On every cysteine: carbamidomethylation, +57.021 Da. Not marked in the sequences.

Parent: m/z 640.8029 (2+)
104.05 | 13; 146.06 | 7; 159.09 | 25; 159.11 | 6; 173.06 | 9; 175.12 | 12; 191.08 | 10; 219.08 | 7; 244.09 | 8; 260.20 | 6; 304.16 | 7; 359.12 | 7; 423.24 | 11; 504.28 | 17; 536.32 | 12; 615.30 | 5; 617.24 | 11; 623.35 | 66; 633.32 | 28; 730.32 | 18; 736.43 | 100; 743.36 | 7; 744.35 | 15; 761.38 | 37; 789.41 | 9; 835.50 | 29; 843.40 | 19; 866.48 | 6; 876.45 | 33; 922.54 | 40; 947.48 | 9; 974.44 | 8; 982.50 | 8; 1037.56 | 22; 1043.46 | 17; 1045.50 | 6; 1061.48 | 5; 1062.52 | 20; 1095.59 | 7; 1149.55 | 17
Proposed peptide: MSWSDEWVLK
Posterior probability: 0.99
Chemical formula: C59H85N13O17S; Bonds covered: 5 of 9; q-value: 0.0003; Precursor neutral mass: 1279.591 Da
Ion assignments: 876.45: y7 | 159.09: immonium W | 1062.52: y8 | 1149.55: y9 | 104.05: immonium M | 191.08: a2 | 789.41: y6 | 219.08: b2 | 1045.50: y8-NH3 | 260.20: y2

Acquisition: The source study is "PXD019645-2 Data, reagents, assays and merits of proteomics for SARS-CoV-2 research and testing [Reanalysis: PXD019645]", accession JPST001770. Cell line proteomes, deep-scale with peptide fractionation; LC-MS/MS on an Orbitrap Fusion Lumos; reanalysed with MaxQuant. Enzyme used for proteolysis: trypsin. Instrument = Orbitrap Fusion Lumos.